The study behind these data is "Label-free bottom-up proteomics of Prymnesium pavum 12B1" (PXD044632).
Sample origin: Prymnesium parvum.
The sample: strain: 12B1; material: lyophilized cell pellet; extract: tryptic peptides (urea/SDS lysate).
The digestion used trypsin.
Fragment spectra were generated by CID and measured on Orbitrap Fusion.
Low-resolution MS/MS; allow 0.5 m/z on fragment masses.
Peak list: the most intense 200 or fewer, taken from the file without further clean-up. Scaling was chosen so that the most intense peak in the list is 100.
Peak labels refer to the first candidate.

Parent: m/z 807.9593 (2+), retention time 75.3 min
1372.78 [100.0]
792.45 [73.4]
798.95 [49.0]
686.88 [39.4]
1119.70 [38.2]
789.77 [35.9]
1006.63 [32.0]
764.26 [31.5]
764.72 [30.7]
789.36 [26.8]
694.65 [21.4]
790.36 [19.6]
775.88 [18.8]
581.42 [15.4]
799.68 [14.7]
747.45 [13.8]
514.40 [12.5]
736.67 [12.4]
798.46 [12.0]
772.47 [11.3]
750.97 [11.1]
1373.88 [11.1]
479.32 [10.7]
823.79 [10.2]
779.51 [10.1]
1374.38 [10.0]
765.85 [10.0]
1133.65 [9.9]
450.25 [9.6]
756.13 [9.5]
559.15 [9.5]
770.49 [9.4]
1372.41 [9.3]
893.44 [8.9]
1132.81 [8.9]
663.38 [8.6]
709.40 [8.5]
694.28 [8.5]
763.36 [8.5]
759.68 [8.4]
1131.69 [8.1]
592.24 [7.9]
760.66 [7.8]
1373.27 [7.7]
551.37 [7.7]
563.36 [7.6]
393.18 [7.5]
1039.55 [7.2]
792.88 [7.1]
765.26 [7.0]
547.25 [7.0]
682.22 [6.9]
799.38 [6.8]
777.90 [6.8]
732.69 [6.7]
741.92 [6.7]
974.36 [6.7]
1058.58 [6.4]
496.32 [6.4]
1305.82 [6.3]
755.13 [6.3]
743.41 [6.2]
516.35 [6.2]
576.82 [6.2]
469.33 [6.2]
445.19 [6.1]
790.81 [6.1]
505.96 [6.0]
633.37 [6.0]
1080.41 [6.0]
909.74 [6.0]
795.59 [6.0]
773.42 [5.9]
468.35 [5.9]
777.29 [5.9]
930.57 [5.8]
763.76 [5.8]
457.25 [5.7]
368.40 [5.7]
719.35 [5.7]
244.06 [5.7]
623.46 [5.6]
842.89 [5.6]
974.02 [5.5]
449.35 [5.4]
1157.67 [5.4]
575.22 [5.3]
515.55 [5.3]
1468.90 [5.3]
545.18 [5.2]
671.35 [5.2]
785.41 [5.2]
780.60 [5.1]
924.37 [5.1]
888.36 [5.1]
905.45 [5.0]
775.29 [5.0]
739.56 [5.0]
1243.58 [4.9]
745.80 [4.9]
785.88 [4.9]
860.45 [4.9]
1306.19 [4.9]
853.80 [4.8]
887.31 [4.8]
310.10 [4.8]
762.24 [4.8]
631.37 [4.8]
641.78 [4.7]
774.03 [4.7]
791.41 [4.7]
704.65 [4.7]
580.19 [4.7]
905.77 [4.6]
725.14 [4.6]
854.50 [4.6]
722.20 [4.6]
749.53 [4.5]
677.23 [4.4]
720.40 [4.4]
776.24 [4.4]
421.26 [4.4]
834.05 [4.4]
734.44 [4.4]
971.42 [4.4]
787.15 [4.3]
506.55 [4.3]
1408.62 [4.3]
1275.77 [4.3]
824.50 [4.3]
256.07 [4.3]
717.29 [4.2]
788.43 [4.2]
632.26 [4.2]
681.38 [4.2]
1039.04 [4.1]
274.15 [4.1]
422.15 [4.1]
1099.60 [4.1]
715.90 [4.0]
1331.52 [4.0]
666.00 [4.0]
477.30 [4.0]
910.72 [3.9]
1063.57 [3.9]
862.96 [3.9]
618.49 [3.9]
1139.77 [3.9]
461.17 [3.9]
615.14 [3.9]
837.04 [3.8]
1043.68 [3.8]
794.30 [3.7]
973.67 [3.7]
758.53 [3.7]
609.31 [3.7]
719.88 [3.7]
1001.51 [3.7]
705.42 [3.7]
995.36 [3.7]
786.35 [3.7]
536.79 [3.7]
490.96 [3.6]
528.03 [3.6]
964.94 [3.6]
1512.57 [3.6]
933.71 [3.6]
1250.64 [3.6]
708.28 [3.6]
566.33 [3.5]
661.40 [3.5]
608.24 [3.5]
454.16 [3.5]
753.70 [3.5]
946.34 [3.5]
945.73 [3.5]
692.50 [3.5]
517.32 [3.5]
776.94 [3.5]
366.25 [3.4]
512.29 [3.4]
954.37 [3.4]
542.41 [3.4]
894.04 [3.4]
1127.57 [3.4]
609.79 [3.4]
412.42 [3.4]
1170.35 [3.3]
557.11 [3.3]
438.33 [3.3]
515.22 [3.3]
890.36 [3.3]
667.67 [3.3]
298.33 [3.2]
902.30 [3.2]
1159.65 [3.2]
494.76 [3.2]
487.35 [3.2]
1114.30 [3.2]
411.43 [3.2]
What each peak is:
y3: 438.33
y4: 551.37
y7: 792.45
y9: 1006.63
y10: 1119.70
y12: 1275.77
y13: 1372.78
y13(2+): 686.88
y14(2+): 750.97
b5: 496.32
b13: 1305.82
b14: 1468.90
y3-NH3: 421.26
b5-NH3: 479.32
b7-H2O: 692.50
a5: 468.35
a6: 581.42
parent-H2O(2+): 798.95
Best hit: NKPGVITLPSGLQYK, confident
Molecular formula: C74H123N19O21
Calculated monoisotopic mass: 1613.9141 Da
Explained intensity: 27%
Source protein: peptidylprolyl isomerase (AB1Y20_022100, A0AB34JHT7)
Residues: 34-48
Organism: Prymnesium parvum